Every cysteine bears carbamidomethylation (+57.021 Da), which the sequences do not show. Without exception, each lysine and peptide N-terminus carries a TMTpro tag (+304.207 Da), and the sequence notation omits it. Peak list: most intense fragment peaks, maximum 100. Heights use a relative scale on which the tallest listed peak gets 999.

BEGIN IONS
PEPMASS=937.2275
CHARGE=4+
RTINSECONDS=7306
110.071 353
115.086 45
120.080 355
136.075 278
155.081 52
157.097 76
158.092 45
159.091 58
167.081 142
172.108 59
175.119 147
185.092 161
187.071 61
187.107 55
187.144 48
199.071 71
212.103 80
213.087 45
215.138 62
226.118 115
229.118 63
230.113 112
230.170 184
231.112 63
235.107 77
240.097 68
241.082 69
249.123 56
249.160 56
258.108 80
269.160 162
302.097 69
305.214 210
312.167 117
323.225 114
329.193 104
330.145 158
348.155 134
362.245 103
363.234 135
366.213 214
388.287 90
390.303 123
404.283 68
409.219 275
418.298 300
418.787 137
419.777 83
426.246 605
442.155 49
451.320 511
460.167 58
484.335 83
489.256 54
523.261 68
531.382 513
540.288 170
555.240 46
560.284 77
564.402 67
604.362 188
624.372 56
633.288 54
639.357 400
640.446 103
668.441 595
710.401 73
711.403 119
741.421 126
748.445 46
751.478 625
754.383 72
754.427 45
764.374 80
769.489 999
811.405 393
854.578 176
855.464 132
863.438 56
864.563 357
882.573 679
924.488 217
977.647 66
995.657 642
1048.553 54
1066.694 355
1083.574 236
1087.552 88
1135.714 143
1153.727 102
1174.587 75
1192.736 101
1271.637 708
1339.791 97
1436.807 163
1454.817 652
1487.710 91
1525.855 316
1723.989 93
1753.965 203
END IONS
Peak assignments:
769.489 → b4
1271.637 → y12
882.573 → b5
1454.817 → b11
995.657 → b6
751.478 → b4-H2O
426.246 → y4
668.441 → b3
531.382 → b2
639.357 → y6
811.405 → y8
864.563 → b5-H2O
120.080 → immonium F
1066.694 → b7
110.071 → immonium H
1525.855 → b12
418.298 → b1
136.075 → immonium Y
409.219 → y4-NH3
924.488 → y9
305.214 → tag ion
1753.965 → b14
854.578 → a5
540.288 → y5
1436.807 → b11-H2O
185.092 → internal PS
330.145 → internal PSY-H2O
175.119 → y1
1135.714 → b8-H2O
167.081 → internal PS-H2O
348.155 → internal PSY
390.303 → a1
312.167 → y3-NH3
230.113 → internal TQ
329.193 → y3
640.446 → a3
1153.727 → b8
1192.736 → b9-H2O
1339.791 → b10
1487.710 → y14
1087.552 → y10
258.108 → internal QE
212.103 → internal NP
157.097 → internal PS-CO
1174.587 → y11
754.383 → y7
302.097 → internal GED
240.097 → internal QE-H2O
523.261 → y5-NH3
977.647 → b6-H2O
231.112 → internal FT-H2O
229.118 → internal LD
215.138 → internal TL
187.071 → internal GE
249.123 → internal FT
633.288 → internal PSYIGD
155.081 → internal PG
187.144 → internal TL-CO
158.092 → y1-NH3
754.427 → b12-H2O++
Peptide: ILHTLLASGEDALDFTQESEPSYIGDVNPPGR [almost certain]
Modified residues: only the fixed ones
Share of listed intensity explained: 77%
Bonds covered: 24 of 31
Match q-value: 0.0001
From protein: Nuclear pore complex protein Nup93 (Nup93, Q8BJ71)
Organism: Mus musculus
Residues the ladder does not order: G9-E10, L13-D14, F15-E18, S19-E20, P30-G31

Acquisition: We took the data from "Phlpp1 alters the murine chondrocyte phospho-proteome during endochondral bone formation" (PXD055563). The sample under study is from Mus musculus. Recorded for this sample: material: chondrocytes; extract: total protein (unenriched); fraction: 08. Proteins were proteolysed with trypsin. Recorded on Orbitrap Fusion Lumos.